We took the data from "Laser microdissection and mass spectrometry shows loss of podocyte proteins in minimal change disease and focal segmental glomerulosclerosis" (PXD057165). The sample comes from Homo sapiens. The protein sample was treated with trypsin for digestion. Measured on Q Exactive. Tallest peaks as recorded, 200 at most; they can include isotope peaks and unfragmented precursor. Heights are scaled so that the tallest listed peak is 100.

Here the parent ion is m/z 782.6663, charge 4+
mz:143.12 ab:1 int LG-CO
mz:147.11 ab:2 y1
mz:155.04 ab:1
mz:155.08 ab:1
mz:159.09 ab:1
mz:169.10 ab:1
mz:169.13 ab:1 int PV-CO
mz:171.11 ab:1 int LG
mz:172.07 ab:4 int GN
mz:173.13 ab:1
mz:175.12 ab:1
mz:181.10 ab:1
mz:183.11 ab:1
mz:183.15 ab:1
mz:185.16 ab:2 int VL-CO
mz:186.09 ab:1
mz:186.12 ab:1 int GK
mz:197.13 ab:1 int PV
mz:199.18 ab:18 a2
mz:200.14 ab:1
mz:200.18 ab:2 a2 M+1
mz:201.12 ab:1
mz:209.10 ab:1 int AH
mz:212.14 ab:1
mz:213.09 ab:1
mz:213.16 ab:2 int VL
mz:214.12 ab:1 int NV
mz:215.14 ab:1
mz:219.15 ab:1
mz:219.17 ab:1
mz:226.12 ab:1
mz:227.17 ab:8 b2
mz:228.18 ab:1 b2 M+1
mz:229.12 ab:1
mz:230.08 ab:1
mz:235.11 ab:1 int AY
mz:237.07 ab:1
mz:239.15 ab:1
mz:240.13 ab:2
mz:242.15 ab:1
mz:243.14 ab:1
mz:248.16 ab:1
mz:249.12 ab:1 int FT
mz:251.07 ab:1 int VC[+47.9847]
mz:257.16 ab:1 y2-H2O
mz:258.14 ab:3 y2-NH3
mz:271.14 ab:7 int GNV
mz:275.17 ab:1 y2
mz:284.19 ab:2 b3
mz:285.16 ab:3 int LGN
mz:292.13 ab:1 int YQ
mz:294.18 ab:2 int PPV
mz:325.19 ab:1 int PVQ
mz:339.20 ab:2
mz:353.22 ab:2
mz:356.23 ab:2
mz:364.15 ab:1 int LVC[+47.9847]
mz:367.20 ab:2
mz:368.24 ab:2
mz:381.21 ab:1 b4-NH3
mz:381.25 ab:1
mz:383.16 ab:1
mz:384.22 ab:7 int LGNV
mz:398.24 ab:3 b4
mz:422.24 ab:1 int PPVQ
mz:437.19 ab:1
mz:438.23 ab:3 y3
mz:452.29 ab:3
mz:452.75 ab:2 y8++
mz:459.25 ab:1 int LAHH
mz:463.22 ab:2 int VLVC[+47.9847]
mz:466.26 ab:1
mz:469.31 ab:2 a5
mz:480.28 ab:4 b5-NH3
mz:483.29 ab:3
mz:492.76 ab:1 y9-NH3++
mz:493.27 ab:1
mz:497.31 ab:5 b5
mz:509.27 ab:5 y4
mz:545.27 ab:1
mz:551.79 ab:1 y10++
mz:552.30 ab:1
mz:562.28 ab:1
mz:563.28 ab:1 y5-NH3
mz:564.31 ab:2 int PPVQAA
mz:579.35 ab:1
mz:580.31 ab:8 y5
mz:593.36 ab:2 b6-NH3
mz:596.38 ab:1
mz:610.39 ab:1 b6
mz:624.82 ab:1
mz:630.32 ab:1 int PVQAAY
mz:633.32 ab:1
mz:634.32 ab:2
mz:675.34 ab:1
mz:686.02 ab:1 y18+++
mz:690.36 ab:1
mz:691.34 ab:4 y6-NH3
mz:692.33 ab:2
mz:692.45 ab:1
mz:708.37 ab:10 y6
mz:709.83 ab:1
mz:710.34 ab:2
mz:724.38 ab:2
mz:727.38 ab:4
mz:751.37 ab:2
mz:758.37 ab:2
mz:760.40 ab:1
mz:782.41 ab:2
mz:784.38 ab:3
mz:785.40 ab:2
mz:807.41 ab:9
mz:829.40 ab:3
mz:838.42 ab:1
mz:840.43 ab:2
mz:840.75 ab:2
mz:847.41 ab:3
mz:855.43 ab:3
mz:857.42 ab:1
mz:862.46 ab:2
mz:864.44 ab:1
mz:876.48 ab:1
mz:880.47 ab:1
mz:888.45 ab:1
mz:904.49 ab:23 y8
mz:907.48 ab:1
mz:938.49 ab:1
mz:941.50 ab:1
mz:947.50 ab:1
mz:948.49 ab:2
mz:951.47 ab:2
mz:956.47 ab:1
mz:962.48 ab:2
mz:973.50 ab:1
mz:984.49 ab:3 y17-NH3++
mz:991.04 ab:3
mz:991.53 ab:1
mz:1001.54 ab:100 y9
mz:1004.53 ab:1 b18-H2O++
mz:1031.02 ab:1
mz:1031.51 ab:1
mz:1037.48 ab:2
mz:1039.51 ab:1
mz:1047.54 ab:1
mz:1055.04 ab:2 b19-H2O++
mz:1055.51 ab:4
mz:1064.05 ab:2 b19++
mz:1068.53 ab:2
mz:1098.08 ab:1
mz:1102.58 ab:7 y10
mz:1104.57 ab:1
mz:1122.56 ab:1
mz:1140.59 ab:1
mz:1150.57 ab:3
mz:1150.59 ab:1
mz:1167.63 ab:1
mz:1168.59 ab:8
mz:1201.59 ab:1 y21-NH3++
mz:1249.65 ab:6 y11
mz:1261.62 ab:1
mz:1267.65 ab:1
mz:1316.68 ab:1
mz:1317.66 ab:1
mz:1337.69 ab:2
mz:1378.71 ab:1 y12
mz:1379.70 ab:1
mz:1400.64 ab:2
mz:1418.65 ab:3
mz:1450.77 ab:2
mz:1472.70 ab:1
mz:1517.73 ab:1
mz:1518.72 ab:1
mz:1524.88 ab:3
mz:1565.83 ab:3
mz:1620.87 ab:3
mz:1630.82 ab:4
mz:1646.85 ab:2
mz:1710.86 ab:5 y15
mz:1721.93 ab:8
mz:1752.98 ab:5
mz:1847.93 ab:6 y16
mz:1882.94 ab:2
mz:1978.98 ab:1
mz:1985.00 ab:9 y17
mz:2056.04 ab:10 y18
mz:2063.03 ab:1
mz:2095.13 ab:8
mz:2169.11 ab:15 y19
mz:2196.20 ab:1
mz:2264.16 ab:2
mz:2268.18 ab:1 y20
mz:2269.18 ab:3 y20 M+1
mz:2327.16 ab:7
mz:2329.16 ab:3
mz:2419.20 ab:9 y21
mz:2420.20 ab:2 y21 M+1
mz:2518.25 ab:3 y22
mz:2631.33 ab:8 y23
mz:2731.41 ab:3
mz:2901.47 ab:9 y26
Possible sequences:
#1 LLGNVLVC[+47.9847]VLAHHFGKEFTPPVQAAYQK | fairly confident
Theoretical neutral mass: 3126.6325 Da | Source protein: Hemoglobin subunit beta (HBB, P68871) | Protein's organism: Homo sapiens | Residues whose order the peaks leave open: F14-K16, P21-V22